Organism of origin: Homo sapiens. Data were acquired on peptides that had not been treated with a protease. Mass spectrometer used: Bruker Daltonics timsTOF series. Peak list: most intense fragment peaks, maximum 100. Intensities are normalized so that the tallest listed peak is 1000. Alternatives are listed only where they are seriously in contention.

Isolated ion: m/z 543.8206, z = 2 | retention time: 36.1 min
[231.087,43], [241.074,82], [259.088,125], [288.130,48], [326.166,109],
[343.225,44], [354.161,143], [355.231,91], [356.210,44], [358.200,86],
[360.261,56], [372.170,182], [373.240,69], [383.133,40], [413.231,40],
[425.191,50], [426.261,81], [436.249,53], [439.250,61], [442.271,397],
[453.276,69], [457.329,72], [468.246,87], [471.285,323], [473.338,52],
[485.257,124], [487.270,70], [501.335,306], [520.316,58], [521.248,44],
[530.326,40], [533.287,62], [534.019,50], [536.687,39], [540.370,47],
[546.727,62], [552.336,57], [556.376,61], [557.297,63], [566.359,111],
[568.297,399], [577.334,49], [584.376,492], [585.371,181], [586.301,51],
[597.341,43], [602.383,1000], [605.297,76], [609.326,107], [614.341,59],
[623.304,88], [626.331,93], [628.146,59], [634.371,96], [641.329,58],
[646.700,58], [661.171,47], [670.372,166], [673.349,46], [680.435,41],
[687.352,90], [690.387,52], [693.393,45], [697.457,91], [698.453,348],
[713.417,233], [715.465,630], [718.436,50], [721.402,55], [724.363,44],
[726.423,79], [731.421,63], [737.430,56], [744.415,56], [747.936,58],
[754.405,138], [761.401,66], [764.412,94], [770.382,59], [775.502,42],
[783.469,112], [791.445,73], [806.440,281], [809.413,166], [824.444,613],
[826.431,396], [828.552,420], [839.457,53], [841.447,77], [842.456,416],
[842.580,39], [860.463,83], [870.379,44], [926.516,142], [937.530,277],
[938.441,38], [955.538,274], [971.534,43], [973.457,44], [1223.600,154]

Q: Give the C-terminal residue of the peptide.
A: Residue: leucine or isoleucine (L/I).

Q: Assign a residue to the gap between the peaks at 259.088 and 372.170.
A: The two peaks differ by 113.082; this matches leucine or isoleucine (L/I), residue mass 113.084.

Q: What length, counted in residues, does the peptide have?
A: 9 residues long.

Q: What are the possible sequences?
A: EELLTKQLL
Conf.: high, 99%

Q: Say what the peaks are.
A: 259.09 b2, 343.23 int(LTK), 354.16 b3-H2O, 355.23 y3-H2O, 356.21 y3-NH3, 358.20 int(TKQ), 372.17 b3, 373.24 y3, 471.29 int(LTKQ), 485.26 b4, 501.34 y4, 568.30 b5-H2O, 584.38 y5-H2O, 585.37 y5-H2O isotope, 586.30 b5, 602.38 y5, 697.46 y6-H2O, 715.47 y6, 824.44 b7-H2O, 828.55 y7, 842.46 b7, 937.53 b8-H2O, 955.54 b8